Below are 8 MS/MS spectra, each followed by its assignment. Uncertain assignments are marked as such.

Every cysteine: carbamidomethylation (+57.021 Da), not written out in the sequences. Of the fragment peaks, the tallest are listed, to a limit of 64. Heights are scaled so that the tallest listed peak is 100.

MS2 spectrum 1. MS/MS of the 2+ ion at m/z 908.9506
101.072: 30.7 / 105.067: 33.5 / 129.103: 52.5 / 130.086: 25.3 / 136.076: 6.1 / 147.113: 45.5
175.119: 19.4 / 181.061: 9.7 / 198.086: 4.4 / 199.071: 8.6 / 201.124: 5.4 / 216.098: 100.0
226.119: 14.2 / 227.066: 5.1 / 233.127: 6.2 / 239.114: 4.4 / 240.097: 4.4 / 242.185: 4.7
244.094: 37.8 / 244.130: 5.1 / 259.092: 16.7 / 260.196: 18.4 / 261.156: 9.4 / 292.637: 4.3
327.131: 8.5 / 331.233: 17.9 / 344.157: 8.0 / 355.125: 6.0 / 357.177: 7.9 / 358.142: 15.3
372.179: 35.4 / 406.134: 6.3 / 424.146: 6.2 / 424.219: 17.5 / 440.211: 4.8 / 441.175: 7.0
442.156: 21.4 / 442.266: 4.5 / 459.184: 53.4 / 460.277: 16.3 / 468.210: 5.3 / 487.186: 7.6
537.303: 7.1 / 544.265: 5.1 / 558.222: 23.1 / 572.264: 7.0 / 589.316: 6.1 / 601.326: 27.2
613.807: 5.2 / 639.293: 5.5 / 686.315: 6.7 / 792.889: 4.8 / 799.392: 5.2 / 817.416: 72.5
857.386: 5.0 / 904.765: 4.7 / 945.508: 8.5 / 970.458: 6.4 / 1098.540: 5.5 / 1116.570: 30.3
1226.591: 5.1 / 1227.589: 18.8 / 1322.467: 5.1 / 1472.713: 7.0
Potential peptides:
  SQQDIQGNKPMEEALK as its M+1 isotope (almost certain, 98%)
Fragment matches:
101.072: 30.7 = imm Q / 105.067: 33.5 = ? / 129.103: 52.5 = y1-H2O / 130.086: 25.3 = y1-NH3 / 136.076: 6.1 = ? / 147.113: 45.5 = y1
175.119: 19.4 = ? / 181.061: 9.7 = ? / 198.086: 4.4 = b2-H2O / 199.071: 8.6 = b2-NH3 / 201.124: 5.4 = ? / 216.098: 100.0 = b2
226.119: 14.2 = ? / 227.066: 5.1 = ? / 233.127: 6.2 = ? / 239.114: 4.4 = ? / 240.097: 4.4 = ? / 242.185: 4.7 = y2-H2O
244.094: 37.8 = int(QD) / 244.130: 5.1 = ? / 259.092: 16.7 = int(EE) / 260.196: 18.4 = y2 / 261.156: 9.4 = ? / 292.637: 4.3 = ?
327.131: 8.5 = b3-NH3 / 331.233: 17.9 = y3 / 344.157: 8.0 = b3 / 355.125: 6.0 = ? / 357.177: 7.9 = int(QDI) / 358.142: 15.3 = int(PME)
372.179: 35.4 = ? / 406.134: 6.3 = ? / 424.146: 6.2 = ? / 424.219: 17.5 = ? / 440.211: 4.8 = ? / 441.175: 7.0 = b4-H2O
442.156: 21.4 = b4-NH3 / 442.266: 4.5 = y4-H2O / 459.184: 53.4 = b4 / 460.277: 16.3 = y4 / 468.210: 5.3 = ? / 487.186: 7.6 = int(PMEE)
537.303: 7.1 = ? / 544.265: 5.1 = ? / 558.222: 23.1 = int(PMEEA) / 572.264: 7.0 = b5 / 589.316: 6.1 = y5 / 601.326: 27.2 = ?
613.807: 5.2 = y11-H2O²⁺ / 639.293: 5.5 = ? / 686.315: 6.7 = ? / 792.889: 4.8 = ? / 799.392: 5.2 = y7-H2O / 817.416: 72.5 = y7
857.386: 5.0 = ? / 904.765: 4.7 = ? / 945.508: 8.5 = y8 / 970.458: 6.4 = ? / 1098.540: 5.5 = ? / 1116.570: 30.3 = y10
1226.591: 5.1 = ? / 1227.589: 18.8 = b11 / 1322.467: 5.1 = ? / 1472.713: 7.0 = ?

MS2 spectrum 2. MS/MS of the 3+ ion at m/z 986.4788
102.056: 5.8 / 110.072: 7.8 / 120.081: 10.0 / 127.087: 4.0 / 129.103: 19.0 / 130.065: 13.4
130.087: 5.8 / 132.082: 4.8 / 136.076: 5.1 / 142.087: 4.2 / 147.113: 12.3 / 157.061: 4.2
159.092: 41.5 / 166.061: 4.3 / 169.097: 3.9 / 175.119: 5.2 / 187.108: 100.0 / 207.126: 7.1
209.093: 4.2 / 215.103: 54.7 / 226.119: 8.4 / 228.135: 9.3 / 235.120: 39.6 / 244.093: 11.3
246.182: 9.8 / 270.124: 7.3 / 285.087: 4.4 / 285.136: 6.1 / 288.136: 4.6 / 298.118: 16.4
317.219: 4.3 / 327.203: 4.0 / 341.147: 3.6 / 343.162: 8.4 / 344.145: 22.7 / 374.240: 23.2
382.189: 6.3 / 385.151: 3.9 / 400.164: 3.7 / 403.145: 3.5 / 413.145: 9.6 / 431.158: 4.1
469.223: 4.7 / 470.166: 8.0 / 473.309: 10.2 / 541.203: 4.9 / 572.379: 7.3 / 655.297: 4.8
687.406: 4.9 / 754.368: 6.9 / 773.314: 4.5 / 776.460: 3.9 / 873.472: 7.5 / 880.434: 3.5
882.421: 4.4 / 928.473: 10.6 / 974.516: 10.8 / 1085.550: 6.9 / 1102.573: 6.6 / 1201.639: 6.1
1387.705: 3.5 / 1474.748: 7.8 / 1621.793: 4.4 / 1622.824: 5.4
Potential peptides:
  DVEWDGAVLDPHFSWVQTGEDVVGAVK as its M+2 isotope (almost certain, 99%)
Fragment matches:
102.056: 5.8 = imm E / 110.072: 7.8 = imm H / 120.081: 10.0 = imm F / 127.087: 4.0 = ? / 129.103: 19.0 = y1-H2O / 130.065: 13.4 = ?
130.087: 5.8 = y1-NH3 / 132.082: 4.8 = ? / 136.076: 5.1 = ? / 142.087: 4.2 = ? / 147.113: 12.3 = y1 / 157.061: 4.2 = ?
159.092: 41.5 = imm W / 166.061: 4.3 = ? / 169.097: 3.9 = ? / 175.119: 5.2 = ? / 187.108: 100.0 = a2 / 207.126: 7.1 = int(PH-CO)
209.093: 4.2 = ? / 215.103: 54.7 = b2 / 226.119: 8.4 = ? / 228.135: 9.3 = int(VQ) / 235.120: 39.6 = int(PH) / 244.093: 11.3 = int(DGA)
246.182: 9.8 = y2 / 270.124: 7.3 = ? / 285.087: 4.4 = ? / 285.136: 6.1 = int(HF) / 288.136: 4.6 = ? / 298.118: 16.4 = ?
317.219: 4.3 = y3 / 327.203: 4.0 = int(VVGA) / 341.147: 3.6 = ? / 343.162: 8.4 = int(DGAV) / 344.145: 22.7 = b3 / 374.240: 23.2 = y4
382.189: 6.3 = int(PHF) / 385.151: 3.9 = ? / 400.164: 3.7 = ? / 403.145: 3.5 = int(TGED) / 413.145: 9.6 = int(EWD-H2O) / 431.158: 4.1 = int(EWD)
469.223: 4.7 = int(PHFS) / 470.166: 8.0 = ? / 473.309: 10.2 = y5 / 541.203: 4.9 = ? / 572.379: 7.3 = y6 / 655.297: 4.8 = int(PHFSW)
687.406: 4.9 = y7 / 754.368: 6.9 = int(PHFSWV) / 773.314: 4.5 = b7 / 776.460: 3.9 = ? / 873.472: 7.5 = y9 / 880.434: 3.5 = ?
882.421: 4.4 = ? / 928.473: 10.6 = y17²⁺ / 974.516: 10.8 = y10 / 1085.550: 6.9 = y11-NH3 / 1102.573: 6.6 = y11 / 1201.639: 6.1 = y12
1387.705: 3.5 = y13 / 1474.748: 7.8 = y14 / 1621.793: 4.4 = ? / 1622.824: 5.4 = ?

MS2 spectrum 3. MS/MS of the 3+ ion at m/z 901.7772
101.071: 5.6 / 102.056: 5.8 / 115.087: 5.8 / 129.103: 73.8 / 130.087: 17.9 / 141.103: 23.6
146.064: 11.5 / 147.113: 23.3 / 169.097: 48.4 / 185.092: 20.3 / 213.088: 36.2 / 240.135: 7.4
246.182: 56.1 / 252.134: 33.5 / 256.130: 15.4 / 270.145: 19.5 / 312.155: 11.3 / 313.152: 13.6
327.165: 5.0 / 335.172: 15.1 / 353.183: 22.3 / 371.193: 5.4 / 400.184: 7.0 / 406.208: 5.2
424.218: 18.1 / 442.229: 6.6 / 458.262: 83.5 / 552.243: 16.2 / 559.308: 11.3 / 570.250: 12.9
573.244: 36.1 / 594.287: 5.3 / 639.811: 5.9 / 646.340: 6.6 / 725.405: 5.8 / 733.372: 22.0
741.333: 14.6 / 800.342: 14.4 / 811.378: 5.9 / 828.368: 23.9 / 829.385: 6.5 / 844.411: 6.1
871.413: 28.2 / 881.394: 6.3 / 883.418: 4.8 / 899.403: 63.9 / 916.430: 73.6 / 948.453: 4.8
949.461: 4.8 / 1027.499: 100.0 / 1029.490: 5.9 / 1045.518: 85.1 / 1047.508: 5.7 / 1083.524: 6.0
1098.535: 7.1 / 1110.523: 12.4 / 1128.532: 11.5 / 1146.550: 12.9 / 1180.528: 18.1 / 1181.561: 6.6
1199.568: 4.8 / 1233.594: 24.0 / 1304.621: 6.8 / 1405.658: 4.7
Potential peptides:
  M(ox)E(me)NR(me)PASAKPATTASTPSQSSTPDVK (less likely, 30%)
  something else (more likely than not, 70%)
Fragment matches:
101.071: 5.6 = imm Q / 102.056: 5.8 = ? / 115.087: 5.8 = ? / 129.103: 73.8 = y1-H2O / 130.087: 17.9 = y1-NH3 / 141.103: 23.6 = ?
146.064: 11.5 = ? / 147.113: 23.3 = y1 / 169.097: 48.4 = ? / 185.092: 20.3 = ? / 213.088: 36.2 = ? / 240.135: 7.4 = ?
246.182: 56.1 = y2 / 252.134: 33.5 = int(PAT-H2O) / 256.130: 15.4 = int(PAS) / 270.145: 19.5 = int(PAT) / 312.155: 11.3 = int(PDV) / 313.152: 13.6 = int(PSQ)
327.165: 5.0 = int(PASA) / 335.172: 15.1 = ? / 353.183: 22.3 = ? / 371.193: 5.4 = int(PATT) / 400.184: 7.0 = int(PSQS) / 406.208: 5.2 = ?
424.218: 18.1 = ? / 442.229: 6.6 = int(PATTA) / 458.262: 83.5 = y4 / 552.243: 16.2 = ? / 559.308: 11.3 = y5 / 570.250: 12.9 = ?
573.244: 36.1 = ? / 594.287: 5.3 = ? / 639.811: 5.9 = ? / 646.340: 6.6 = y6 / 725.405: 5.8 = ? / 733.372: 22.0 = y7
741.333: 14.6 = ? / 800.342: 14.4 = ? / 811.378: 5.9 = ? / 828.368: 23.9 = ? / 829.385: 6.5 = y17-NH3²⁺ / 844.411: 6.1 = y8-NH3
871.413: 28.2 = ? / 881.394: 6.3 = ? / 883.418: 4.8 = b8-H2O / 899.403: 63.9 = ? / 916.430: 73.6 = ? / 948.453: 4.8 = y9
949.461: 4.8 = y9 13C / 1027.499: 100.0 = y10-H2O / 1029.490: 5.9 = b20²⁺ / 1045.518: 85.1 = y10 / 1047.508: 5.7 = ? / 1083.524: 6.0 = ?
1098.535: 7.1 = ? / 1110.523: 12.4 = ? / 1128.532: 11.5 = y11-H2O / 1146.550: 12.9 = y11 / 1180.528: 18.1 = ? / 1181.561: 6.6 = ?
1199.568: 4.8 = ? / 1233.594: 24.0 = y12 / 1304.621: 6.8 = y13 / 1405.658: 4.7 = y14

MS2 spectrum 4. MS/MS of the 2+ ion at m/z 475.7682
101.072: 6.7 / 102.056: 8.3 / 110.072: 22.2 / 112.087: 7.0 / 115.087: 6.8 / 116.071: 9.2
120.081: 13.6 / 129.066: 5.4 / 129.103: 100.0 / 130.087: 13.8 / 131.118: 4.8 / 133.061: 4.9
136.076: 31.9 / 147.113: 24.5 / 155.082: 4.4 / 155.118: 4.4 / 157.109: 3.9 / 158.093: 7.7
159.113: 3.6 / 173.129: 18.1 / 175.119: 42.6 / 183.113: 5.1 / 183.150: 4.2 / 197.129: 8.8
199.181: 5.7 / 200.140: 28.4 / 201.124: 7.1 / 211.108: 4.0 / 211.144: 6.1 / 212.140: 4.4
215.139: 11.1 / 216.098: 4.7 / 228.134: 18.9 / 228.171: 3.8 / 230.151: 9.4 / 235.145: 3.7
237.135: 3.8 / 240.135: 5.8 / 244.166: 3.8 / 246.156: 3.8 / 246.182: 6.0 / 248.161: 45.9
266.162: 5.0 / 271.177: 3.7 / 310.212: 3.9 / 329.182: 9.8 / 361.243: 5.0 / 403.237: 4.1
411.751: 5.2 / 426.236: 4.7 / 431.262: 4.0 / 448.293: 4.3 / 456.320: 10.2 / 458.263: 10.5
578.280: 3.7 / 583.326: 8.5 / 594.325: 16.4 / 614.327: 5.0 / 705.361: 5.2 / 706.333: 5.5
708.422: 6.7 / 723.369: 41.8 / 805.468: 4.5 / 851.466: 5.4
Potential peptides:
  VKEYE(me)LR (highly likely, 90%)
Fragment matches:
101.072: 6.7 = ? / 102.056: 8.3 = imm E / 110.072: 22.2 = ? / 112.087: 7.0 = imm R-NH3 / 115.087: 6.8 = ? / 116.071: 9.2 = ?
120.081: 13.6 = ? / 129.066: 5.4 = ? / 129.103: 100.0 = ? / 130.087: 13.8 = ? / 131.118: 4.8 = ? / 133.061: 4.9 = ?
136.076: 31.9 = imm Y / 147.113: 24.5 = ? / 155.082: 4.4 = ? / 155.118: 4.4 = ? / 157.109: 3.9 = y1-H2O / 158.093: 7.7 = y1-NH3
159.113: 3.6 = ? / 173.129: 18.1 = ? / 175.119: 42.6 = y1 / 183.113: 5.1 = ? / 183.150: 4.2 = ? / 197.129: 8.8 = ?
199.181: 5.7 = ? / 200.140: 28.4 = ? / 201.124: 7.1 = ? / 211.108: 4.0 = ? / 211.144: 6.1 = b2-NH3 / 212.140: 4.4 = ?
215.139: 11.1 = ? / 216.098: 4.7 = ? / 228.134: 18.9 = ? / 228.171: 3.8 = b2 / 230.151: 9.4 = ? / 235.145: 3.7 = ?
237.135: 3.8 = ? / 240.135: 5.8 = ? / 244.166: 3.8 = ? / 246.156: 3.8 = ? / 246.182: 6.0 = ? / 248.161: 45.9 = ?
266.162: 5.0 = ? / 271.177: 3.7 = y2-NH3 / 310.212: 3.9 = ? / 329.182: 9.8 = ? / 361.243: 5.0 = ? / 403.237: 4.1 = ?
411.751: 5.2 = ? / 426.236: 4.7 = y6²⁺ / 431.262: 4.0 = y3 / 448.293: 4.3 = ? / 456.320: 10.2 = ? / 458.263: 10.5 = ?
578.280: 3.7 = ? / 583.326: 8.5 = ? / 594.325: 16.4 = y4 / 614.327: 5.0 = ? / 705.361: 5.2 = y5-H2O / 706.333: 5.5 = ?
708.422: 6.7 = ? / 723.369: 41.8 = y5 / 805.468: 4.5 = ? / 851.466: 5.4 = y6

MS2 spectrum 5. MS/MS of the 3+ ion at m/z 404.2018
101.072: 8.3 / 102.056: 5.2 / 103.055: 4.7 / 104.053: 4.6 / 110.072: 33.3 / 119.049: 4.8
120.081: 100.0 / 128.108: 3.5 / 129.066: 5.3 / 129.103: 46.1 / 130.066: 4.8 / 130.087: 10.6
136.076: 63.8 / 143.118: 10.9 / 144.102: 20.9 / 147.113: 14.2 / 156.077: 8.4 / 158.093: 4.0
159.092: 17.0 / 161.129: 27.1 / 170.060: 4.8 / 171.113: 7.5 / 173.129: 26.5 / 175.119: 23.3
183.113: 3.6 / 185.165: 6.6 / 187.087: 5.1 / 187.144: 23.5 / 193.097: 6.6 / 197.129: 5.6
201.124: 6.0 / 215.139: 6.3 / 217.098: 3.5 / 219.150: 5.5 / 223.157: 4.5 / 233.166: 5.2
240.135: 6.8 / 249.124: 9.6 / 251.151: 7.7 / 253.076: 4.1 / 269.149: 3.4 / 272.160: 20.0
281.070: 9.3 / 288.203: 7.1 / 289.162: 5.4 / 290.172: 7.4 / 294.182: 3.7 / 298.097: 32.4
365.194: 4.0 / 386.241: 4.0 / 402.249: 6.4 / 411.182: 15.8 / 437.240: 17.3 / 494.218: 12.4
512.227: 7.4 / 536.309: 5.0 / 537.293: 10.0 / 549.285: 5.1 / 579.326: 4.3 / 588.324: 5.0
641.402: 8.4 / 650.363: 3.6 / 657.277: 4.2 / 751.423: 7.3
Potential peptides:
  CHLTYVFE(me)K (highly likely, 90%)
Fragment matches:
101.072: 8.3 = ? / 102.056: 5.2 = ? / 103.055: 4.7 = ? / 104.053: 4.6 = ? / 110.072: 33.3 = imm H / 119.049: 4.8 = ?
120.081: 100.0 = imm F / 128.108: 3.5 = ? / 129.066: 5.3 = ? / 129.103: 46.1 = y1-H2O / 130.066: 4.8 = ? / 130.087: 10.6 = y1-NH3
136.076: 63.8 = imm Y / 143.118: 10.9 = ? / 144.102: 20.9 = ? / 147.113: 14.2 = y1 / 156.077: 8.4 = ? / 158.093: 4.0 = ?
159.092: 17.0 = ? / 161.129: 27.1 = ? / 170.060: 4.8 = ? / 171.113: 7.5 = ? / 173.129: 26.5 = ? / 175.119: 23.3 = ?
183.113: 3.6 = ? / 185.165: 6.6 = ? / 187.087: 5.1 = ? / 187.144: 23.5 = int(LT-CO) / 193.097: 6.6 = ? / 197.129: 5.6 = int(LT-H2O)
201.124: 6.0 = ? / 215.139: 6.3 = int(LT) / 217.098: 3.5 = ? / 219.150: 5.5 = ? / 223.157: 4.5 = int(HL-CO) / 233.166: 5.2 = ?
240.135: 6.8 = ? / 249.124: 9.6 = ? / 251.151: 7.7 = int(HL) / 253.076: 4.1 = ? / 269.149: 3.4 = ? / 272.160: 20.0 = y2-H2O
281.070: 9.3 = ? / 288.203: 7.1 = ? / 289.162: 5.4 = ? / 290.172: 7.4 = y2 / 294.182: 3.7 = ? / 298.097: 32.4 = b2
365.194: 4.0 = ? / 386.241: 4.0 = ? / 402.249: 6.4 = ? / 411.182: 15.8 = b3 / 437.240: 17.3 = y3 / 494.218: 12.4 = b4-H2O
512.227: 7.4 = b4 / 536.309: 5.0 = y4 / 537.293: 10.0 = ? / 549.285: 5.1 = ? / 579.326: 4.3 = ? / 588.324: 5.0 = ?
641.402: 8.4 = ? / 650.363: 3.6 = ? / 657.277: 4.2 = b5-H2O / 751.423: 7.3 = ?

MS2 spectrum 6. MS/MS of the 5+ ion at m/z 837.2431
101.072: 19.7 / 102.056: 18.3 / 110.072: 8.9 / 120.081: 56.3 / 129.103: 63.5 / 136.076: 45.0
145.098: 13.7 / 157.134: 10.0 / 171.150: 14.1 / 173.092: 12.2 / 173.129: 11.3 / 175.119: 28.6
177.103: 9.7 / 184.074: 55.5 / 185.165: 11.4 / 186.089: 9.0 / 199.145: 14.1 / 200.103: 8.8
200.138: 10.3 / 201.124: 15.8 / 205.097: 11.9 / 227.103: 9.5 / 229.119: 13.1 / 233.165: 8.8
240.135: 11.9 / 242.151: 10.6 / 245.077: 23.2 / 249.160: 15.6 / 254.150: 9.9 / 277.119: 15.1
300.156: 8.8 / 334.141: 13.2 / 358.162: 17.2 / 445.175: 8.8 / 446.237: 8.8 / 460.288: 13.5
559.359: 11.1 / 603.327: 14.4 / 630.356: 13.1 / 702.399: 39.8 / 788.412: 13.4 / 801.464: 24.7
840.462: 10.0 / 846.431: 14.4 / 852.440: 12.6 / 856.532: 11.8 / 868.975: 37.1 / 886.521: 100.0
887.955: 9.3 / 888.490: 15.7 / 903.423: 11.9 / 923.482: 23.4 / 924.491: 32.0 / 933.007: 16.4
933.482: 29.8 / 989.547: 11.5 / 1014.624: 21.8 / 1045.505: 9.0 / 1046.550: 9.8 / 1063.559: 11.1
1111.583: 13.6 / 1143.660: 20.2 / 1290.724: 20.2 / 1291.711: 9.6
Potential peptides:
  AKGQAFVVFDKPESAQAAIDELQGFELFEKPMVVTLAR as its M+2 isotope (almost certain, 99%)
Fragment matches:
101.072: 19.7 = imm Q / 102.056: 18.3 = imm E / 110.072: 8.9 = ? / 120.081: 56.3 = b3-H2O²⁺ / 129.103: 63.5 = ? / 136.076: 45.0 = ?
145.098: 13.7 = ? / 157.134: 10.0 = ? / 171.150: 14.1 = int(VV-CO) / 173.092: 12.2 = ? / 173.129: 11.3 = int(VT-CO) / 175.119: 28.6 = y1
177.103: 9.7 = int(GF-CO) / 184.074: 55.5 = ? / 185.165: 11.4 = ? / 186.089: 9.0 = int(GQ) / 199.145: 14.1 = int(VV) / 200.103: 8.8 = int(QA)
200.138: 10.3 = b2 / 201.124: 15.8 = int(VT) / 205.097: 11.9 = int(GF) / 227.103: 9.5 = int(PE) / 229.119: 13.1 = int(ID) / 233.165: 8.8 = ?
240.135: 11.9 = b3-NH3 / 242.151: 10.6 = int(LQ) / 245.077: 23.2 = int(DE) / 249.160: 15.6 = ? / 254.150: 9.9 = ? / 277.119: 15.1 = int(FE)
300.156: 8.8 = int(AID) / 334.141: 13.2 = int(GFE) / 358.162: 17.2 = int(IDE) / 445.175: 8.8 = ? / 446.237: 8.8 = int(QAFV) / 460.288: 13.5 = y4
559.359: 11.1 = y5 / 603.327: 14.4 = b6 / 630.356: 13.1 = ? / 702.399: 39.8 = b7 / 788.412: 13.4 = b15²⁺ / 801.464: 24.7 = b8
840.462: 10.0 = y14²⁺ / 846.431: 14.4 = ? / 852.440: 12.6 = b16²⁺ / 856.532: 11.8 = ? / 868.975: 37.1 = y15²⁺ / 886.521: 100.0 = y8
887.955: 9.3 = b17²⁺ / 888.490: 15.7 = ? / 903.423: 11.9 = ? / 923.482: 23.4 = b18²⁺ / 924.491: 32.0 = y16-NH3²⁺ / 933.007: 16.4 = y16²⁺
933.482: 29.8 = ? / 989.547: 11.5 = y17²⁺ / 1014.624: 21.8 = y9 / 1045.505: 9.0 = ? / 1046.550: 9.8 = ? / 1063.559: 11.1 = b10
1111.583: 13.6 = y19²⁺ / 1143.660: 20.2 = y10 / 1290.724: 20.2 = y11 / 1291.711: 9.6 = ?

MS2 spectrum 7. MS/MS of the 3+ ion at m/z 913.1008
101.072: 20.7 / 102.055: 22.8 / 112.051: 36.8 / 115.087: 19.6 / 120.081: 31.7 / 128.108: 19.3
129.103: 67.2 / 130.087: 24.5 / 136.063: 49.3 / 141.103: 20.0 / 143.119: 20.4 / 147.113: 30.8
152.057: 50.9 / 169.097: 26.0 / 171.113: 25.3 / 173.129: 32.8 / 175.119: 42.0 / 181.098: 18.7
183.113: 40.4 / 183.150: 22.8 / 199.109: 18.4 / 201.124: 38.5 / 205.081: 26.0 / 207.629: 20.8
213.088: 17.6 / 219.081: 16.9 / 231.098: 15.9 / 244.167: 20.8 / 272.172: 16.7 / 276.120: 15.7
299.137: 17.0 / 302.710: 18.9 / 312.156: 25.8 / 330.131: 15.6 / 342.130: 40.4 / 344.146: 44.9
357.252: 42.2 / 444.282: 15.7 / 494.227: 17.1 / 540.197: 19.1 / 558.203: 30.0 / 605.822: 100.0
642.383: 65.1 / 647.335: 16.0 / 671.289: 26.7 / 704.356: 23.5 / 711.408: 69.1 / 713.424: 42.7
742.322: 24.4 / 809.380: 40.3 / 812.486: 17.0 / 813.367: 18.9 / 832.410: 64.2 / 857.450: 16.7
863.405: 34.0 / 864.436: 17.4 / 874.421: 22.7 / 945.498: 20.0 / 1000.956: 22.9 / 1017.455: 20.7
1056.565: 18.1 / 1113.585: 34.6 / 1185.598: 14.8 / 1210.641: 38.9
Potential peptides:
  VTETESARPIS(ph)SGGVEDEVAPTSPIK as its M+1 isotope (about even, 45%)
  VTETESARPISS(ph)GGVEDEVAPTSPIK as its M+1 isotope (less likely, 25%)
  VTETES(ph)ARPISSGGVEDEVAPTSPIK as its M+1 isotope (less likely, 10%)
  VTET(ph)ESARPISSGGVEDEVAPTSPIK as its M+1 isotope (less likely, 5%)
Too few site-determining ions to place the modification firmly.
Fragment matches for the leading candidate:
101.072: 20.7 = ? / 102.055: 22.8 = imm E / 112.051: 36.8 = ? / 115.087: 19.6 = ? / 120.081: 31.7 = ? / 128.108: 19.3 = ?
129.103: 67.2 = y1-H2O / 130.087: 24.5 = y1-NH3 / 136.063: 49.3 = ? / 141.103: 20.0 = ? / 143.119: 20.4 = ? / 147.113: 30.8 = y1
152.057: 50.9 = ? / 169.097: 26.0 = ? / 171.113: 25.3 = ? / 173.129: 32.8 = a2 / 175.119: 42.0 = ? / 181.098: 18.7 = ?
183.113: 40.4 = b2-H2O / 183.150: 22.8 = ? / 199.109: 18.4 = ? / 201.124: 38.5 = b2 / 205.081: 26.0 = ? / 207.629: 20.8 = ?
213.088: 17.6 = ? / 219.081: 16.9 = ? / 231.098: 15.9 = ? / 244.167: 20.8 = ? / 272.172: 16.7 = ? / 276.120: 15.7 = ?
299.137: 17.0 = ? / 302.710: 18.9 = ? / 312.156: 25.8 = b3-H2O / 330.131: 15.6 = ? / 342.130: 40.4 = ? / 344.146: 44.9 = int(VED)
357.252: 42.2 = y3 / 444.282: 15.7 = y4 / 494.227: 17.1 = ? / 540.197: 19.1 = ? / 558.203: 30.0 = ? / 605.822: 100.0 = ?
642.383: 65.1 = y6 / 647.335: 16.0 = ? / 671.289: 26.7 = ? / 704.356: 23.5 = ? / 711.408: 69.1 = ? / 713.424: 42.7 = y7
742.322: 24.4 = ? / 809.380: 40.3 = ? / 812.486: 17.0 = y8 / 813.367: 18.9 = ? / 832.410: 64.2 = ? / 857.450: 16.7 = ?
863.405: 34.0 = ? / 864.436: 17.4 = ? / 874.421: 22.7 = b8 / 945.498: 20.0 = ? / 1000.956: 22.9 = ? / 1017.455: 20.7 = ?
1056.565: 18.1 = y10 / 1113.585: 34.6 = ? / 1185.598: 14.8 = y11 / 1210.641: 38.9 = ?

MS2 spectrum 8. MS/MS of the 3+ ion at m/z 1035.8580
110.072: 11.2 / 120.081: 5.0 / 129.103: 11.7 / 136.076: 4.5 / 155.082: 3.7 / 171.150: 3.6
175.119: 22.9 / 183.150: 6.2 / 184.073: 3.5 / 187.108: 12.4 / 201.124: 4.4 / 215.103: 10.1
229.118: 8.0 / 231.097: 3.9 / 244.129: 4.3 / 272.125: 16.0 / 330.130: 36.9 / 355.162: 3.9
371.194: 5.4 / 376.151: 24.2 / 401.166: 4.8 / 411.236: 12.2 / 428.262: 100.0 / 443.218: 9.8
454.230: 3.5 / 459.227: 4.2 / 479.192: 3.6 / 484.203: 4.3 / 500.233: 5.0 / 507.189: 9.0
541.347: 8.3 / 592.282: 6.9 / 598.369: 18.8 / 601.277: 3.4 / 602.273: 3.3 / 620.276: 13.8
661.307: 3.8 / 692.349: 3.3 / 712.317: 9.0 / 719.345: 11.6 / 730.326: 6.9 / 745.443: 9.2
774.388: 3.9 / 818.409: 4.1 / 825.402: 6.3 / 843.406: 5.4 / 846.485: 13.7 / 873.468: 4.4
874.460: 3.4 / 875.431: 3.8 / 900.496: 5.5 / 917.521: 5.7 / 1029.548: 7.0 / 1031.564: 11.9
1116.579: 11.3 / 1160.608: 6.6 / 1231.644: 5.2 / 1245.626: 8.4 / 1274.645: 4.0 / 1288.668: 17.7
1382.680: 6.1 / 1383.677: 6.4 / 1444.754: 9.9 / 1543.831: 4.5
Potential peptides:
  DVDLLKDYFDALAQLHESGVVLAYHDR as its M+3 isotope (highly likely, 85%)
  DVDLLKDYFDALAQ(deam)LHESGVVLAYHDR as its M+2 isotope (less likely, 5%)
A deamidated peptide is hard to tell from a heavier isotope of the unmodified one.
Fragment matches for the leading candidate:
110.072: 11.2 = imm H / 120.081: 5.0 = imm F / 129.103: 11.7 = ? / 136.076: 4.5 = imm Y / 155.082: 3.7 = ? / 171.150: 3.6 = ?
175.119: 22.9 = y1 / 183.150: 6.2 = ? / 184.073: 3.5 = ? / 187.108: 12.4 = a2 / 201.124: 4.4 = ? / 215.103: 10.1 = b2
229.118: 8.0 = ? / 231.097: 3.9 = ? / 244.129: 4.3 = int(SGV) / 272.125: 16.0 = ? / 330.130: 36.9 = b3 / 355.162: 3.9 = ?
371.194: 5.4 = ? / 376.151: 24.2 = ? / 401.166: 4.8 = ? / 411.236: 12.2 = ? / 428.262: 100.0 = ? / 443.218: 9.8 = b4
454.230: 3.5 = ? / 459.227: 4.2 = ? / 479.192: 3.6 = ? / 484.203: 4.3 = ? / 500.233: 5.0 = ? / 507.189: 9.0 = ?
541.347: 8.3 = ? / 592.282: 6.9 = ? / 598.369: 18.8 = ? / 601.277: 3.4 = ? / 602.273: 3.3 = ? / 620.276: 13.8 = ?
661.307: 3.8 = y5 / 692.349: 3.3 = ? / 712.317: 9.0 = ? / 719.345: 11.6 = ? / 730.326: 6.9 = ? / 745.443: 9.2 = ?
774.388: 3.9 = y6 / 818.409: 4.1 = ? / 825.402: 6.3 = ? / 843.406: 5.4 = ? / 846.485: 13.7 = ? / 873.468: 4.4 = y7
874.460: 3.4 = ? / 875.431: 3.8 = ? / 900.496: 5.5 = ? / 917.521: 5.7 = ? / 1029.548: 7.0 = y9 / 1031.564: 11.9 = ?
1116.579: 11.3 = y10 / 1160.608: 6.6 = ? / 1231.644: 5.2 = ? / 1245.626: 8.4 = y11 / 1274.645: 4.0 = ? / 1288.668: 17.7 = ?
1382.680: 6.1 = y12 / 1383.677: 6.4 = y12 13C / 1444.754: 9.9 = ? / 1543.831: 4.5 = ?
Apparently also in the isolation window: GDVVETEIPYDMLVVGVGAENATFGIPGVR, 3+, precursor 1035.53. Ions: 272.13 b3; 371.19 b4; 428.26 y4; 500.23 b5; 541.35 y5; 598.37 y6; 730.33 b7; 843.41 b8; 846.49 y8; 917.52 y9; 1031.56 y10; 1160.61 y11; 1231.64 y12; 1288.67 y13; 1444.75 y15; 1543.83 y16

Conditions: In terms of species, the sample is from Neurospora crassa. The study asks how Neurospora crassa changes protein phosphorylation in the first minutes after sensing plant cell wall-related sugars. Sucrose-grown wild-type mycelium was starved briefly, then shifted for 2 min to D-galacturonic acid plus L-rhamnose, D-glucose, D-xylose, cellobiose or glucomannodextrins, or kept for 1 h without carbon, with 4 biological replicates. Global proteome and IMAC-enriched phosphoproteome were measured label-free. Protease: trypsin. Run on Q Exactive.